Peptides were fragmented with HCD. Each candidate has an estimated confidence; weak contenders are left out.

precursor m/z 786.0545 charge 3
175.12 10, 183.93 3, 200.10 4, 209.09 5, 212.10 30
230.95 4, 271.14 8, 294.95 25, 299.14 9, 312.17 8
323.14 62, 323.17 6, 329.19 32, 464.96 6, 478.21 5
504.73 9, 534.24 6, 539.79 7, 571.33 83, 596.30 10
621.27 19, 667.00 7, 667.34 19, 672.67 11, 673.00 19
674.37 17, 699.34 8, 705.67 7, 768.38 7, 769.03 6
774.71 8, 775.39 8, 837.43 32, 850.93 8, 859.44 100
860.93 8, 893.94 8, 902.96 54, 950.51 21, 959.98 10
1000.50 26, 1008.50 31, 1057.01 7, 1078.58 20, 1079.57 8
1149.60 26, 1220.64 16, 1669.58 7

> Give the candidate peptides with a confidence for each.
EPNPNSPANSQAAQLYQENKR
Estimated probability: 99%
Competing matches: none in contention

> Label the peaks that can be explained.
175.12 y1 +R | 674.37 y5 | 837.43 y6 +Y | 950.51 y7 +L | 1078.58 y8 +Q | 539.79 y8^2 | 1149.60 y9 +A | 1220.64 y10 +A | 775.39 y13^2 +NSQ | 859.44 y15^2 +PA | 902.96 y16^2 +S | 959.98 y17^2 +N | 1008.50 y18^2 +P | 672.67 y18^3 | 850.93 y15-NH3^2 | 893.94 y16-H2O^2 | 1057.01 y19-NH3^2 | 209.09 b2-H2O | 323.14 b3-H2O | 534.24 b5-H2O | 621.27 b6-H2O | 200.10 internal-QA | 212.10 internal-PN | 271.14 internal-QAA | 299.14 internal-PNS | 673.00 y18^3 iso1